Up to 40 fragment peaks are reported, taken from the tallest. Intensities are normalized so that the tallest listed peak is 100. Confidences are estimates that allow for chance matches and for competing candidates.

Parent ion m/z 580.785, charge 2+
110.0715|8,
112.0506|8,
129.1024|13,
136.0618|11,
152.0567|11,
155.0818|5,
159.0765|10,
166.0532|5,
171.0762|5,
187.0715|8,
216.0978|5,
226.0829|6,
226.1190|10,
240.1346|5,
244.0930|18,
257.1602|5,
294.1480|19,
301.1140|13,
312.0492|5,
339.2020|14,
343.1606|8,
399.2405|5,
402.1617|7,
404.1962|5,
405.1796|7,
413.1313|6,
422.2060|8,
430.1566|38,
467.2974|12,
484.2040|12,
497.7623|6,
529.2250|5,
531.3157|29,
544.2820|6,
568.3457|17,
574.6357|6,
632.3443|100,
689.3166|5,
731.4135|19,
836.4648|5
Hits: {"DANEVPIQKM(+15.99)": "99%"}
Mods: oxidation on M10
Formula: C48H81N13O18S
Matched intensity: 68%
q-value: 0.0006
Protein match: Glycine amidinotransferase, mitochondrial (GATM, P50440)
Location: 373-382
Organism: Homo sapiens
Neutral mass: 1159.555 Da
Order not fixed by the main ion series: D1-A2, P6-I7
Fragment matches:
| m/z | ion |
|---|---|
| 159.0765 | a2 |
| 166.0532 | y1 |
| 187.0715 | b2 |
| 216.0978 | NE-CO internal |
| 226.0829 | NE-H2O internal |
| 244.0930 | NE internal |
| 257.1602 | QK internal |
| 294.1480 | y2 |
| 301.1140 | b3 |
| 339.2020 | PIQ internal |
| 343.1606 | NEV internal |
| 402.1617 | a4 |
| 404.1962 | y3-H2O |
| 405.1796 | y3-NH3 |
| 413.1313 | b4-NH3 |
| 422.2060 | y3 |
| 430.1566 | b4 |
| 467.2974 | PIQK internal |
| 529.2250 | b5 |
| 568.3457 | y5-CH4SO |
| 632.3443 | y5 |
| 731.4135 | y6 |

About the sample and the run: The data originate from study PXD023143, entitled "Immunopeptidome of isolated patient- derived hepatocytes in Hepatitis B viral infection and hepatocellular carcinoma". Sampled organism(s): Homo sapiens. The sample: extract: HLA-I bound peptides (immunoprecipitation). Sample preparation did not include digestion with a protease. Setup: Orbitrap Fusion Lumos, HCD.